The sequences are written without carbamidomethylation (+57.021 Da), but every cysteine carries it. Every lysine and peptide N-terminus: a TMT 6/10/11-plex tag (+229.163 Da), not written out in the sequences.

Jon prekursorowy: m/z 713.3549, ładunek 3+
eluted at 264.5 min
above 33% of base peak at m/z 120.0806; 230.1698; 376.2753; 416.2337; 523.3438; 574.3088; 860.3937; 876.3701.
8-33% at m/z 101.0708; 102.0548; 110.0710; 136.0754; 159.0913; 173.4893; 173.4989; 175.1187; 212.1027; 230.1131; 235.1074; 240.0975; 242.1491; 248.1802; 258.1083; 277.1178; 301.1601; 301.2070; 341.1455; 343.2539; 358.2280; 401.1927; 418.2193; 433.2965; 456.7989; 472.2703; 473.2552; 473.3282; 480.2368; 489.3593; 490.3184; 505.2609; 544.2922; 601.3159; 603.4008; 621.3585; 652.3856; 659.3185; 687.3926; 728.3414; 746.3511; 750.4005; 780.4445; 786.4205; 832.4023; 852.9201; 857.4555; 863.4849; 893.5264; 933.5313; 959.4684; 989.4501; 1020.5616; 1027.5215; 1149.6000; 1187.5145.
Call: GANECDIESFVLGVWGR
Confidence: 99%
Runners-up: -
PTMs: only the fixed ones
Theoretical neutral mass: 2137.0465 Da
Error: -1.7 ppm
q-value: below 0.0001
Peak assignments: 175.1187: y1+ +R, 418.2193: y3+ +WG, 574.3088: y5+ +GV, 687.3926: y6+ +L, 933.5313: y8+ +FV, 1020.5616: y9+ +S, 1149.6000: y10+ +E, 358.2280: b2+ +GA, 472.2703: b3+ +N, 601.3159: b4+ +E, 876.3701: b6+ +CD, 989.4501: b7+ +I, 401.1927: y3-NH3+, 1187.5145: b9-H2O+, 102.0548: imm(E), 120.0806: imm(F), 159.0913: imm(W), 230.1698: intact tag
Looks chimeric with: LEEAGGATSVQIEMNK (3+, m/z 712.38): 376.2753: y1+, 490.3184: y2+, 621.3585: y3+, 750.4005: y4+, 786.4205: b6+, 857.4555: b7+, 863.4849: y5+

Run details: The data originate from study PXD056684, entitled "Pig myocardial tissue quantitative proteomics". The sample was sourced from Sus scrofa domesticus. Sample details: strain: Large White; material: myocardial tissue. The sample was digested using trypsin. Instrument: Orbitrap Fusion; fragmentation: HCD.